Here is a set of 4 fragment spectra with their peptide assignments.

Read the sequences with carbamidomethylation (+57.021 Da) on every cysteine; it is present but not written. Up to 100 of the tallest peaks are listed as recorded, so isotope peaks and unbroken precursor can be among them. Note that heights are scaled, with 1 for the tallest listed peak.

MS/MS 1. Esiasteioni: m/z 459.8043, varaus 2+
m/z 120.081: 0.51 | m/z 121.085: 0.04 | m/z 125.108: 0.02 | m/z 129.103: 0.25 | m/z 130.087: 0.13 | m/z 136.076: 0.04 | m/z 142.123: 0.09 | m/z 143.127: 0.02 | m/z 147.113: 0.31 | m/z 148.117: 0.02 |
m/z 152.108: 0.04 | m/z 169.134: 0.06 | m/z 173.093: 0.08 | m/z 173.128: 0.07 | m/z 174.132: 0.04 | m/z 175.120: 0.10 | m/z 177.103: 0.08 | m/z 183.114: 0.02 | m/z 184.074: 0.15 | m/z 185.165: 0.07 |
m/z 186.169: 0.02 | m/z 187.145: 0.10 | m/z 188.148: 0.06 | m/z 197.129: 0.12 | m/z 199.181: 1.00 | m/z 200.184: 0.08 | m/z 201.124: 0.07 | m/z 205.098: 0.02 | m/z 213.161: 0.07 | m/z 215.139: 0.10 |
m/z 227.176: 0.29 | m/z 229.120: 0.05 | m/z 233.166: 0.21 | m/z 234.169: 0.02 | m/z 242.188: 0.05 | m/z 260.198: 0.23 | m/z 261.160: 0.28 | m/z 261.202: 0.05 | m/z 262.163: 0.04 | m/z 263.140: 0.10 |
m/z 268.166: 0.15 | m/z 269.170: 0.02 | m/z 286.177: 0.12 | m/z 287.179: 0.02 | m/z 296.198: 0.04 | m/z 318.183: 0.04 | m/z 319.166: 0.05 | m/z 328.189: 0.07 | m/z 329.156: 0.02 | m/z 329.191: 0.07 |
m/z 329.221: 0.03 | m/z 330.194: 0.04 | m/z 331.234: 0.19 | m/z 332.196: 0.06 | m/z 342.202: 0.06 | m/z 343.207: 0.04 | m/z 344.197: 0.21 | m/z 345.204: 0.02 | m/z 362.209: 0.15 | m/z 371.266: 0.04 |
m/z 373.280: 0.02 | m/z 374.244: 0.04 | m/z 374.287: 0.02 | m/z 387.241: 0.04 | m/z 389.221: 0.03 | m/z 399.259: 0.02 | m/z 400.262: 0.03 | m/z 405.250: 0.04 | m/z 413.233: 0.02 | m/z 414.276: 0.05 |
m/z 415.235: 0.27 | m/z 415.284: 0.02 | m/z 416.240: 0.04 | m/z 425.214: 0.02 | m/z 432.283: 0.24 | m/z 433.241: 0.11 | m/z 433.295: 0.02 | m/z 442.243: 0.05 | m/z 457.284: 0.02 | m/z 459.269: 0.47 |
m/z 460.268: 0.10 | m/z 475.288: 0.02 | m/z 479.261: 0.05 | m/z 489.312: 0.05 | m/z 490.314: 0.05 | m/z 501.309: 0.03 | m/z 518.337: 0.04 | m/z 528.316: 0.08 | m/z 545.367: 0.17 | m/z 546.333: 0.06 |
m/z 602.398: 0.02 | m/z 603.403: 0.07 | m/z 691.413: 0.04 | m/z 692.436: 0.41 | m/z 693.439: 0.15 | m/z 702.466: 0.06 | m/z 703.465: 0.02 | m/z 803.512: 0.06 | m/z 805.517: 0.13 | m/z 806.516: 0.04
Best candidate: ILFLTALK
Match probability: 0.99
Mods: none
Precursor mass error: -1.0 ppm
Matched intensity: 62%
Fragment assignments: [(147.11, "y1"), (260.20, "y2"), (331.23, "y3"), (432.28, "y4"), (545.37, "y5"), (692.44, "y6"), (805.52, "y7"), (227.18, "b2"), (374.24, "b3"), (129.10, "y1-H2O"), (130.09, "y1-NH3"), (242.19, "y2-H2O"), (414.28, "y4-H2O"), (199.18, "a2"), (173.09, "int(TA)"), (187.15, "int(LT-CO)"), (197.13, "int(LT-H2O)"), (215.14, "int(LT)"), (233.17, "int(LF-CO)"), (261.16, "int(LF)"), (268.17, "int(LTA-H2O)"), (286.18, "int(LTA)"), (344.20, "int(FLT-H2O)"), (362.21, "int(FLT)"), (399.26, "int(LTAL)"), (120.08, "imm(F)"), (121.09, "imm(F)+i"), (148.12, "y1+i"), (200.18, "a2+i"), (234.17, "int(LF-CO)+i"), (261.20, "y2+i"), (262.16, "int(LF)+i"), (269.17, "int(LTA-H2O)+i"), (287.18, "int(LTA)+i"), (345.20, "int(FLT-H2O)+i"), (693.44, "y6+i"), (806.52, "y7+i")]

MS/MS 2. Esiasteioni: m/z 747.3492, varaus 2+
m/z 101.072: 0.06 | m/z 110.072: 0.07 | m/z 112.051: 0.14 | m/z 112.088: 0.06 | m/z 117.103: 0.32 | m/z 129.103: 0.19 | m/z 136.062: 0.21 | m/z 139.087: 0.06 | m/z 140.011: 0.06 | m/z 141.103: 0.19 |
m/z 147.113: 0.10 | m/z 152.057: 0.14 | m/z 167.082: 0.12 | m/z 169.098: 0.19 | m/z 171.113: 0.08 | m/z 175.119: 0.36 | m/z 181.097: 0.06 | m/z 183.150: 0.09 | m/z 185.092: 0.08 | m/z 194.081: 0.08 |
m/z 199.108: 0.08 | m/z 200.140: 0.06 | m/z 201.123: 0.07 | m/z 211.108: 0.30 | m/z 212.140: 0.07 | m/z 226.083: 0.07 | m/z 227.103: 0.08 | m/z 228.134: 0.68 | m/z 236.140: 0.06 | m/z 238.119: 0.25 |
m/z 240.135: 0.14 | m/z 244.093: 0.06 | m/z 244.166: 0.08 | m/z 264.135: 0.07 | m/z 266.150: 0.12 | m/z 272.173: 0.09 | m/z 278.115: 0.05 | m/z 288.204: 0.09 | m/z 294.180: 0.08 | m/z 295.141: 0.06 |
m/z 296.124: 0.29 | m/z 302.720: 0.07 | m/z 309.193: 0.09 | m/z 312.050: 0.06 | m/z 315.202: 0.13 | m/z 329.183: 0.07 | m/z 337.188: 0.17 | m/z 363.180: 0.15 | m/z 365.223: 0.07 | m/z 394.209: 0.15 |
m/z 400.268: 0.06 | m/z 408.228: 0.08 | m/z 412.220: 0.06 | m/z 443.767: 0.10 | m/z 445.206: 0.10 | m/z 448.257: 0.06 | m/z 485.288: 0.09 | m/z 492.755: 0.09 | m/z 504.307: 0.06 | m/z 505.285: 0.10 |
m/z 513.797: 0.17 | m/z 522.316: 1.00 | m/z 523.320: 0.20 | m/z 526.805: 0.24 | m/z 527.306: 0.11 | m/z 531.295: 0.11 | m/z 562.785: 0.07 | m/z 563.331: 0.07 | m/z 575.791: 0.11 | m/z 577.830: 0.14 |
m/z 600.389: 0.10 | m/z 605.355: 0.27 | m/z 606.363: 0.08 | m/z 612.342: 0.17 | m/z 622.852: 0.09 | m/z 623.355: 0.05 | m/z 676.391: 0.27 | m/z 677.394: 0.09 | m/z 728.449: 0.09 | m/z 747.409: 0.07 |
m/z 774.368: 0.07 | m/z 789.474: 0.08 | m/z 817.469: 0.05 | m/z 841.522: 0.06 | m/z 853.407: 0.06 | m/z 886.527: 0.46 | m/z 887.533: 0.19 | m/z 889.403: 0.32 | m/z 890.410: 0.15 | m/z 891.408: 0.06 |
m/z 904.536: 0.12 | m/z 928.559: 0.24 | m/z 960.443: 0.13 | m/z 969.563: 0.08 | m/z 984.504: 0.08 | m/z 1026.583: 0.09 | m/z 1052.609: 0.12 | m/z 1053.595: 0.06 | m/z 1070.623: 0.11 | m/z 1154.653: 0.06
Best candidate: VQTT[+79.9663]PLAT[+79.9663]PHLR
Match probability: 0.99
Mods: phosphorylation on T4 and phosphorylation on T8
Precursor mass error: -0.1 ppm
Matched intensity: 37%
Fragment assignments: [(175.12, "y1"), (288.20, "y2"), (522.32, "y4"), (774.37, "y6"), (984.50, "y8"), (492.76, "y8(2+)"), (228.13, "b2"), (329.18, "b3"), (504.31, "y4-H2O"), (505.29, "y4-NH3"), (605.36, "y5-H3PO4"), (676.39, "y6-H3PO4"), (789.47, "y7-H3PO4"), (886.53, "y8-H3PO4"), (443.77, "y8-H3PO4(2+)"), (211.11, "b2-NH3"), (412.22, "b4-H3PO4"), (200.14, "a2"), (101.07, "imm(Q)"), (110.07, "imm(H)"), (112.09, "imm(R-NH3)"), (523.32, "y4+i"), (606.36, "y5-H3PO4+i"), (677.39, "y6-H3PO4+i"), (887.53, "y8-H3PO4+i")]

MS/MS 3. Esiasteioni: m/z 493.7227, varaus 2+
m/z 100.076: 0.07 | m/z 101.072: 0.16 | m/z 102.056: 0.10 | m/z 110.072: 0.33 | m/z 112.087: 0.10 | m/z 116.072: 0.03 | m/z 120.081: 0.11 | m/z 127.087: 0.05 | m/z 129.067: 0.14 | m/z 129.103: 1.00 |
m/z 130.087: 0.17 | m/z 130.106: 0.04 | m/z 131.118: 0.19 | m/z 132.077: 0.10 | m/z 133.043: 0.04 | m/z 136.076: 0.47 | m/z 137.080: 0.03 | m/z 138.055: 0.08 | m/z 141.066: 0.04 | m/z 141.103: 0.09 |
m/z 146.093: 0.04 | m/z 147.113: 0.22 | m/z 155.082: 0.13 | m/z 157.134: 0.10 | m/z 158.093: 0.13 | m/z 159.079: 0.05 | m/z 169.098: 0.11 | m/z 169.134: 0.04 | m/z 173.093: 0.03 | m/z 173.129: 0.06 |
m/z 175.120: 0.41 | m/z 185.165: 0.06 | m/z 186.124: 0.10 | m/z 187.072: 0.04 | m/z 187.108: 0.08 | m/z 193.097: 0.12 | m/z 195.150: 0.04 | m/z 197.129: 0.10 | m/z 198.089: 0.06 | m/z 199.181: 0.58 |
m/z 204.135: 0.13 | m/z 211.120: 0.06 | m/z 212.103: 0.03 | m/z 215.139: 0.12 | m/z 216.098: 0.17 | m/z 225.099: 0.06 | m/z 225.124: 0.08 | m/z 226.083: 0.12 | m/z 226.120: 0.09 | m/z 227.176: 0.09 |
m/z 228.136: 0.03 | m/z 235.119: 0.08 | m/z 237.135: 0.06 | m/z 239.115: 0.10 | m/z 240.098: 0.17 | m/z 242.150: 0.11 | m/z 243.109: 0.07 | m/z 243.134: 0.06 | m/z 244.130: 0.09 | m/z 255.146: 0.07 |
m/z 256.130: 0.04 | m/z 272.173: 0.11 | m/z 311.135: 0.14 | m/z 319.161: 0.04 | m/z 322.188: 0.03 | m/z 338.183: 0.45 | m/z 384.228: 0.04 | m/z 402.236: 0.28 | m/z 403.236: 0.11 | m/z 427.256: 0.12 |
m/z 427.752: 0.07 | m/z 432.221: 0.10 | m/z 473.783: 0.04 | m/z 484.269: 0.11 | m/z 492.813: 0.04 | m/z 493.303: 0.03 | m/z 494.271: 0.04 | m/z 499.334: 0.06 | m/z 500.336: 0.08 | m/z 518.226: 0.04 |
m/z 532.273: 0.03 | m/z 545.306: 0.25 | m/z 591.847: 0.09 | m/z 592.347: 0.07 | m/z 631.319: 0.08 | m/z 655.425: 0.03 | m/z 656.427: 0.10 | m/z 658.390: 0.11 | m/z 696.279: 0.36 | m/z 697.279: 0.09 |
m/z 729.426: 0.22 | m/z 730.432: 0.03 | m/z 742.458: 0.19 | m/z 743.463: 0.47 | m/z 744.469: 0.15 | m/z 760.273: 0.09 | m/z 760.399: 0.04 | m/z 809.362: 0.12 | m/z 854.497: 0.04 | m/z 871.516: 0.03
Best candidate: ILCM[+15.9949]DYR
Match probability: 0.95
Mods: oxidation on M4
Precursor mass error: -5.3 ppm
Matched intensity: 24%
Fragment assignments: [(175.12, "y1"), (338.18, "y2"), (760.27, "y5"), (227.18, "b2"), (158.09, "y1-NH3"), (696.28, "y5-CH4SO"), (809.36, "y6-CH4SO"), (199.18, "a2"), (112.09, "imm(R-NH3)"), (133.04, "imm(C(cam))"), (136.08, "imm(Y)"), (137.08, "imm(Y)+i"), (697.28, "y5-CH4SO+i")]

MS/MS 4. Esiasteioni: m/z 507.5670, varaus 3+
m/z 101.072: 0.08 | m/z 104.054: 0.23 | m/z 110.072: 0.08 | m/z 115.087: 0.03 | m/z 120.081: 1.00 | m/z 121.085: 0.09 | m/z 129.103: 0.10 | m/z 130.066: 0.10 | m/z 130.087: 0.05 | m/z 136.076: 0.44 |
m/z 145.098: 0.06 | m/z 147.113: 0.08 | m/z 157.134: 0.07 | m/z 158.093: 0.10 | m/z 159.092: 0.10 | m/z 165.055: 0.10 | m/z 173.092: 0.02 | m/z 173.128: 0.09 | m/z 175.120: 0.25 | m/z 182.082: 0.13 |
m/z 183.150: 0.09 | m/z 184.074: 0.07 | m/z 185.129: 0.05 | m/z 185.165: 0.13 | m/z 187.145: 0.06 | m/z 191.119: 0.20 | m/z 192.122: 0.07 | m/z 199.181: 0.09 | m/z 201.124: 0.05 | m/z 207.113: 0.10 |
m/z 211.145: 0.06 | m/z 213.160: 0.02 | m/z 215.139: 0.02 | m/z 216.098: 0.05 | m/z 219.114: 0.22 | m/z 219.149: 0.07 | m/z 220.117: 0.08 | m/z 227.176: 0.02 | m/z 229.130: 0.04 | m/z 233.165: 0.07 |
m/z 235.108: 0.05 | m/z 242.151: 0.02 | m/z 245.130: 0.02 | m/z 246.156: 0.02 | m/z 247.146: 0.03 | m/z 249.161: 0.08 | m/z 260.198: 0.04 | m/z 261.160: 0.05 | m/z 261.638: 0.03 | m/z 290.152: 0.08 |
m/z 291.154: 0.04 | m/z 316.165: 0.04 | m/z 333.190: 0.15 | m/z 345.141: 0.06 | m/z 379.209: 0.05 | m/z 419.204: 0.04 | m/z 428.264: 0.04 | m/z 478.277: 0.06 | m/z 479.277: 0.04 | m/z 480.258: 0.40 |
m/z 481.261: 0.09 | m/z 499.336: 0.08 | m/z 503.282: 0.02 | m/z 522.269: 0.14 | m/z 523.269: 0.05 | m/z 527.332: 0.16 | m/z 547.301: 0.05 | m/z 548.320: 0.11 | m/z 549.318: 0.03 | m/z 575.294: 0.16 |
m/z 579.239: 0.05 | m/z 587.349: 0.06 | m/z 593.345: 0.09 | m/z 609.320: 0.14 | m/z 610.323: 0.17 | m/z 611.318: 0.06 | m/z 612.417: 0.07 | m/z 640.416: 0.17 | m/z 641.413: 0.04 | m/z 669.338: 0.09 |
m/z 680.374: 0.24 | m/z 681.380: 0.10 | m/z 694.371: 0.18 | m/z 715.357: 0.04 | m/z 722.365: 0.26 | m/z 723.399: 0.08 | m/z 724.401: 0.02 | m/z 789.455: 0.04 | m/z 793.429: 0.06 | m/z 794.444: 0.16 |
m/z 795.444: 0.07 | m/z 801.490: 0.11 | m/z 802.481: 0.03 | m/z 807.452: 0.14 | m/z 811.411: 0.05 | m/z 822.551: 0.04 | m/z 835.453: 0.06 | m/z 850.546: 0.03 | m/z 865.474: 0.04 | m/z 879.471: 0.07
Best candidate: YASQEMMSIFSAR
Match probability: 0.99
Mods: none
Precursor mass error: -0.5 ppm
Matched intensity: 38%
Fragment assignments: [(175.12, "y1"), (246.16, "y2"), (333.19, "y3"), (480.26, "y4"), (593.35, "y5"), (680.37, "y6"), (811.41, "y7"), (235.11, "b2"), (579.24, "b5"), (158.09, "y1-NH3"), (229.13, "y2-NH3"), (316.17, "y3-NH3"), (207.11, "a2"), (345.14, "int(SQE)"), (101.07, "imm(Q)"), (104.05, "imm(M)"), (120.08, "imm(F)"), (136.08, "imm(Y)"), (121.09, "imm(F)+i"), (481.26, "y4+i"), (681.38, "y6+i")]

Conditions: Sample from Neurospora crassa. The protease used was trypsin. The measurements were made on Q Exactive.